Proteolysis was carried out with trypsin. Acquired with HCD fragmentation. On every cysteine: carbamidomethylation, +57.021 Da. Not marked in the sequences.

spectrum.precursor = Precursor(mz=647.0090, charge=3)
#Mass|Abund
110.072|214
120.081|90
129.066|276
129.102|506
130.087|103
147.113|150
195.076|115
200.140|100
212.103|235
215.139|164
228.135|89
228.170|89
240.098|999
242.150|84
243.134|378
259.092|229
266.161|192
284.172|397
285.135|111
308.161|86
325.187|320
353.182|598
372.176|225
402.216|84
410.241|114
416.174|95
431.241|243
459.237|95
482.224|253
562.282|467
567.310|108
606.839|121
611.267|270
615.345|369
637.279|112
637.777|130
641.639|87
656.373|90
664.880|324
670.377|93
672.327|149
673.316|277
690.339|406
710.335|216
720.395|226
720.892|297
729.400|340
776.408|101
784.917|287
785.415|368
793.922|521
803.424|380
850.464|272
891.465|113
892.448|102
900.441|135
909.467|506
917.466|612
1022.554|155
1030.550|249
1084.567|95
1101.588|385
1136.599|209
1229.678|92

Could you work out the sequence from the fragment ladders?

The precursor at m/z 647.0090, charge 3+, has a neutral mass of 1938.005 Da.

y ladder, read from the C-terminal end, beginning with water plus a proton (19.018):
y1 147.113: +128.095 = K
y2 284.172: +137.059 = H
y3 431.241: +147.069 = F
y4 562.282: +131.041 = M
y5 690.339: +128.057 = Q
y6 803.424: +113.085 = L/I
y7 917.466: +114.042 = N
y8 1030.550: +113.084 = L/I
y9 1101.588: +71.038 = A
y10 1229.678: +128.090 = K
Gap from the last y ion to MH+: 709.33 = residues not identified by this step

b ladder as read from the N-terminus, with a proton (1.007) as the base:
b(n) 240.098: +239.091 = residues not identified by this step
b(n) 353.182: +113.084 = L/I
b(n) 482.224: +129.042 = E
b(n) 611.267: +129.043 = E
b(n) 710.335: +99.068 = V
b(n) 909.467: +199.132 = a gap that fits A + K (order open)
b(n) 1022.554: +113.087 = L/I
b(n) 1136.599: +114.045 = N

The steps fix (239.091 Da)LEEVKALNLQMFHK, where a mass stands for residues that they leave open. Mass does not tell L from I, so L stands for either.

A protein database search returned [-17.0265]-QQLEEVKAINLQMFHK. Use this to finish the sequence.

The gap of 239.091 is [-17.0265]-QQ, calculated 239.091.
Whole peptide: calculated 1938.003 Da, measured 1938.005.

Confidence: near certain, 99%
Matched peaks: 110.072 immonium H; 120.081 immonium F; 129.102 y1-H2O; 130.087 y1-NH3; 147.113 y1; 200.140 internal-KA; 212.103 a2; 215.139 internal-LE-CO; 228.135 internal-IN; 228.170 internal-VK; 240.098 b2; 242.150 internal-QL; 243.134 internal-LE; 259.092 internal-EE; 266.161 y2-H2O; 284.172 y2; 285.135 internal-FH; 325.187 a3; 353.182 b3; 372.176 internal-LEE; 402.216 y6++; 416.174 internal-MFH; 431.241 y3; 459.237 y7++; 482.224 b4; 562.282 y4; 567.310 y14+++; 611.267 b5; 615.345 y10++; 656.373 y11-NH3++; 664.880 y11++; 673.316 y5-NH3; 690.339 y5; 710.335 b6; 720.395 y12-H2O++; 720.892 y12-NH3++; 729.400 y12++; 784.917 y13-H2O++; 785.415 y13-NH3++; 793.922 y13++; 803.424 y6; 850.464 y14++; 891.465 b8-H2O; 892.448 b8-NH3; 900.441 y7-NH3; 909.467 b8; 917.466 y7; 1022.554 b9; 1030.550 y8; 1084.567 y9-NH3; 1101.588 y9; 1136.599 b10; 1229.678 y10